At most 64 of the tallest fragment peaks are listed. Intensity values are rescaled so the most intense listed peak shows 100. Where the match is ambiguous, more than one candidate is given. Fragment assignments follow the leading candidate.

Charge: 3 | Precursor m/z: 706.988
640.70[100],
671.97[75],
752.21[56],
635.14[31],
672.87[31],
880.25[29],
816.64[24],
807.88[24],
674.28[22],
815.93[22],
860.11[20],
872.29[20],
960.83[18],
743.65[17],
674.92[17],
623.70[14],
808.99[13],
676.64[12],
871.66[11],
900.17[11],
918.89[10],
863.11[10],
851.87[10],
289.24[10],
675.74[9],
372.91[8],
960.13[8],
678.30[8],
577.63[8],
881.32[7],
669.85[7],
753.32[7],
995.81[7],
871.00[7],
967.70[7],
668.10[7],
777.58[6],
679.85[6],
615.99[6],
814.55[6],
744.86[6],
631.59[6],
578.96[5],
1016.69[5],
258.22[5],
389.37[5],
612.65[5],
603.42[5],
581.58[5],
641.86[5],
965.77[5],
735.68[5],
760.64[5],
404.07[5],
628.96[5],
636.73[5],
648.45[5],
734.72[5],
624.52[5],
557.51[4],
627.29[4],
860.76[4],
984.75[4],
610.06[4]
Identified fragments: y6²⁺ at 372.91; y11²⁺ at 623.70; y16³⁺ at 640.70; y12²⁺ at 671.97; y17³⁺ at 674.28; y13²⁺ at 752.21; y14²⁺ at 815.93; y15²⁺ at 880.25; y16²⁺ at 960.13
Proposed peptide: VTC(+57.02)QQC(+57.02)PPGTFVAQHC(+57.02)TK, strong, 90%
Formula: C88H139N27O28S3 | Theoretical neutral mass: 2117.9445 Da | Explained intensity: 40% | Bond coverage: 8 of 17 | Residues whose order the peaks leave open: P8-V12, A13-K18

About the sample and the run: The sample originates from Gallus gallus. Sample details: strain: Lohmann Tradition laying hens; material: egg vitelline membrane; time: 28 days storage; treatment: storage at 20 °C. Proteins were proteolysed with trypsin. Instrument for these spectra: LTQ Orbitrap Velos. Fragment masses are of low resolution, good to about 0.5 m/z.